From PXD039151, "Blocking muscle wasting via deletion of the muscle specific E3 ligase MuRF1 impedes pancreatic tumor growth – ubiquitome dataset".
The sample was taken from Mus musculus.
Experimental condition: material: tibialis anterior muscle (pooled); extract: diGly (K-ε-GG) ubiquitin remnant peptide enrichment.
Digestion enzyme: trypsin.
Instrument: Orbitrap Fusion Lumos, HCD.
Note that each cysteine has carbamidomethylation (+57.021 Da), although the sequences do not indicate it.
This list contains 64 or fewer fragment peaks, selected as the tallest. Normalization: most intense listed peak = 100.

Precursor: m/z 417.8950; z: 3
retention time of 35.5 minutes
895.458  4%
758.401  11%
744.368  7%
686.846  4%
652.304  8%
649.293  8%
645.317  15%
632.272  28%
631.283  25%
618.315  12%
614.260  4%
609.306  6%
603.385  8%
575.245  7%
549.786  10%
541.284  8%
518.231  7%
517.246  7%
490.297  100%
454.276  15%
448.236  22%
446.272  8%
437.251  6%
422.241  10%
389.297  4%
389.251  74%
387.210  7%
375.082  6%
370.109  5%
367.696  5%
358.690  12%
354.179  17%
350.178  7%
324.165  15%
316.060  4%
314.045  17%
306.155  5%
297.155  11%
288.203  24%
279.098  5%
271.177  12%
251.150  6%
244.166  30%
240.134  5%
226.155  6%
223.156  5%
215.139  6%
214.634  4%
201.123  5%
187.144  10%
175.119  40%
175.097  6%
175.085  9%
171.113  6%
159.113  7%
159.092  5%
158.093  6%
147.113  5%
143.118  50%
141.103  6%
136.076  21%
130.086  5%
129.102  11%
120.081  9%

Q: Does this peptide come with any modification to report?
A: Yes. Present: a diglycine remnant of ubiquitin on K2.

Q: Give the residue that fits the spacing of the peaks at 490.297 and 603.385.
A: The spacing of 113.088 matches leucine or isoleucine (L/I), whose residue mass is 113.084.

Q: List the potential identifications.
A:
#1 QK(gg)YDITTLR: 0.99

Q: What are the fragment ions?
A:
490.297,y4
389.251,y3
175.119,y1
632.272,b4-17
631.283,b4-18
288.203,y2
136.076,immonium Y
354.179,b2-17
271.177,y2-17
187.144,internal IT-28
649.293,b4
603.385,y5
517.246,b3-17
744.368,b5-18
158.093,y1-17
215.139,internal IT
279.098,internal YD

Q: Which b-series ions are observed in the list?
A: b4.